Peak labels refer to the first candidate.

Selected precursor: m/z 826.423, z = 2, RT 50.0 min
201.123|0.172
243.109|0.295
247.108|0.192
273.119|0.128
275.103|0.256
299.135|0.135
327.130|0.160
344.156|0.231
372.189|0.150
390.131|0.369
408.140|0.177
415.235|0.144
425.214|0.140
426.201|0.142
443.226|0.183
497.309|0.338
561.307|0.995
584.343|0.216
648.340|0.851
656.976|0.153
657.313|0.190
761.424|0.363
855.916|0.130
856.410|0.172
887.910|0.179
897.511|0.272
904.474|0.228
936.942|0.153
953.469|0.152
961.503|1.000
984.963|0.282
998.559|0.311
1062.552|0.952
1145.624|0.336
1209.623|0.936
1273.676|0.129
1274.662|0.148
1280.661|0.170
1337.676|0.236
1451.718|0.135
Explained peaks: 561.307 is y5; 648.340 is y6; 761.424 is y7; 904.474 is y8; 961.503 is y9; 1062.552 is y10; 1209.623 is y11; 1280.661 is y12; 1337.676 is y13; 1451.718 is y14; 201.123 is b2; 372.189 is b4; 443.226 is b5; 497.309 is y5-CH4SO; 584.343 is y6-CH4SO; 897.511 is y9-CH4SO; 998.559 is y10-CH4SO; 1145.624 is y11-CH4SO; 1273.676 is y13-CH4SO; 425.214 is b5-H2O; 426.201 is b5-NH3; 243.109 is NGA internal; 273.119 is TNG internal; 344.156 is TNGA internal
Peptide candidates:
1. VTNGAFTGE[Methyl]ISPGM[Oxidation]IK: moderate, 75%
2. VTNGAFTGE[Methyl]ISP[Oxidation]GMIK: very weak, 15%
Positional isomers that this scan does not fully resolve.
From protein: Triosephosphate isomerase (TPI1, P60174)
Residues: 70-85
Precursor neutral mass: 1650.831 Da

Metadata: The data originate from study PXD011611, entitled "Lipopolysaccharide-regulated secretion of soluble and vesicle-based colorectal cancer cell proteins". The analysed material came from Homo sapiens. Sample conditions: health: colorectal cancer. The digesting enzyme was trypsin. Data were collected with HCD fragmentation on Q Exactive.